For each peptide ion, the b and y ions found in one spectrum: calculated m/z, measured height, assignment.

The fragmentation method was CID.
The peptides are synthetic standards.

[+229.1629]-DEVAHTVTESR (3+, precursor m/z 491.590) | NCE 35
175.1190 4 y1
246.6243 2 y4(2+)
262.1510 100 y2
345.1971 8 b1
346.6823 2 y6(2+)
391.1936 78 y3
415.2118 16 y7(2+)
441.7296 47 b6(2+)
450.7303 5 y8(2+)
474.2397 24 b2
500.2645 6 y9(2+)
541.7876 5 b8(2+)
564.7858 7 y10(2+)
573.3082 10 b3
591.3097 45 y5
606.3089 78 b9(2+)
644.3453 54 b4
649.8250 3 b10(2+)
692.3574 52 y6
781.4042 4 b5
829.4163 2 y7

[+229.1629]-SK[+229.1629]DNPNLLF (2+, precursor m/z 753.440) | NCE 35
452.2686 6 b4(2+)
500.7950 3 b5(2+)
557.8165 34 b6(2+)
603.3501 3 y5
614.3585 72 b7(2+)
670.9006 100 b8(2+)
674.4601 2 b2
717.3930 10 y6
789.4871 31 b3
903.5300 7 b4
1114.6257 1 b6
1227.7097 1 b7

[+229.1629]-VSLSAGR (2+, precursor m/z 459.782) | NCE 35
175.1190 29 y1
232.1404 5 y2
303.1775 6 y3
329.2386 39 b1
390.2096 14 y4
416.2707 24 b2
503.2936 14 y5
529.3547 30 b3
590.3256 100 y6
616.3867 59 b4
687.4238 53 b5
744.4453 68 b6

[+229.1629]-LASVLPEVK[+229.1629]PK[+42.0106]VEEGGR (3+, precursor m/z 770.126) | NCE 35
289.1619 13 y3
343.2543 21 b1
414.2914 19 b2
418.2045 19 y4
457.2405 8 y8(2+)
501.3234 22 b3
547.2471 6 y5
600.3918 47 b4
635.8694 24 y9(2+)
646.3155 6 y6
685.4037 69 y10(2+)
698.4524 78 b9(2+)
713.4759 79 b5
746.9788 3 b10(2+)
749.9250 24 y11(2+)
798.4514 66 y12(2+)
810.5287 4 b6
816.4210 6 y7
832.0316 16 b11(2+)
854.9934 40 y13(2+)
881.5658 18 b12(2+)
904.5276 18 y14(2+)
913.4738 100 y8
939.5712 29 b7
946.0871 46 b13(2+)
948.0436 19 y15(2+)
983.5622 78 y16(2+)
1010.6083 46 b14(2+)
1038.6396 14 b8
1067.6299 34 b16(2+)
1270.7317 7 y9
1369.8000 4 y10
1395.8976 4 b9
1498.8427 2 y11
1595.8954 14 y12
1708.9795 1 y13